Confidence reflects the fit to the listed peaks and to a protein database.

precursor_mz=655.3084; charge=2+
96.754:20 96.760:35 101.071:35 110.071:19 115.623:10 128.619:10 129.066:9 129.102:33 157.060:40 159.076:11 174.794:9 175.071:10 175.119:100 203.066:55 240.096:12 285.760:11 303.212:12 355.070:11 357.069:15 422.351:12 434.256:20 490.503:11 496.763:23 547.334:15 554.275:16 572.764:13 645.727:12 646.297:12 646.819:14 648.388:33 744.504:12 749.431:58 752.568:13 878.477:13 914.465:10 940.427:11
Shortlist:
#1 SDDNETTLMKR, probability 0.99
Modified residues: none
Molecular formula: C51H88N16O22S
Stretches of unproven order: S1-D2
Matched peaks: y1 at 175.12; y2 at 303.21; y3 at 434.26; y4 at 547.33; y5 at 648.39; y6 at 749.43; y7 at 878.48; y8(2+) at 496.76; y9(2+) at 554.28; b2 at 203.07; a2 at 175.07; parent-H2O(2+) at 646.30

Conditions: The biological source of the sample is Trichoplax sp. H2. Metaproteomics of whole Trichoplax H2 animals hosting two intracellular bacterial symbionts. Pooled samples of 10 or 30 individuals were analysed to characterise symbiont physiology. No experimental contrast between conditions is designed. Experimental condition: material: whole animals. The sample was digested using trypsin. Mass spectrometer: Q Exactive. Fragmentation method: HCD.